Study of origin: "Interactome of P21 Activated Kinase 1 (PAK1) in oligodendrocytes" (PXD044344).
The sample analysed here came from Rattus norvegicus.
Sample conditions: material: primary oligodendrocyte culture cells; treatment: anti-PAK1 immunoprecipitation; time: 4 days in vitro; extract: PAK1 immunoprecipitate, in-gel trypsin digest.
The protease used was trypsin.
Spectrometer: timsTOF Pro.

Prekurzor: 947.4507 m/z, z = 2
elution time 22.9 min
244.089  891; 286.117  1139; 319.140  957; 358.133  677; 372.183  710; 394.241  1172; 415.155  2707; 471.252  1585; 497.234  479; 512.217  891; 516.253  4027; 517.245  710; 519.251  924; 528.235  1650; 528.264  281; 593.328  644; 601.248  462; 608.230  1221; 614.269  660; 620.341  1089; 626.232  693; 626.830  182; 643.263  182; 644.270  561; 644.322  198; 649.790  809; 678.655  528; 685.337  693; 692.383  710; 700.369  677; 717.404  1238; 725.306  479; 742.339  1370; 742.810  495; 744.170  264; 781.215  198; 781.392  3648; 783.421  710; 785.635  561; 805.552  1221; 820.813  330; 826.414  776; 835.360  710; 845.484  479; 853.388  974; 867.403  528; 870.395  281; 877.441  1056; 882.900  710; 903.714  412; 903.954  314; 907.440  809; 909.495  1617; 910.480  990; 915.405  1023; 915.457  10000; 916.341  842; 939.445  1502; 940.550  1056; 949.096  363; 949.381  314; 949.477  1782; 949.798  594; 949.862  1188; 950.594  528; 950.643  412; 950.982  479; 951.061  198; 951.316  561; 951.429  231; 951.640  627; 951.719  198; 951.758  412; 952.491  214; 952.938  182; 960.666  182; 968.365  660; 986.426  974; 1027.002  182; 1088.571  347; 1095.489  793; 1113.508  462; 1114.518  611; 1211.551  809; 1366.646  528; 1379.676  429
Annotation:
244.089	b2
358.133	b3
372.183	internal QDK
394.241	internal KPPA
415.155	b4
471.252	internal VQDK
516.253	y4
528.235	b5
626.232	b6-NH3
643.263	b6
725.306	b7-NH3
742.339	b7
781.392	y7
870.395	b8
909.495	y8
915.457	p-CH4SO++
1088.571	y10-CH4SO
1095.489	b10-H2O
1113.508	b10
1114.518	b10 13C
1366.646	y12
Possible peptides:
#1 [+42.0106]-SNNGLDVQDKPPAPPM[+15.9949]R (99%)
Chemical formula: C79H128N24O28S; Precursor mass error: -9.6 ppm; Share of listed intensity explained: 45%; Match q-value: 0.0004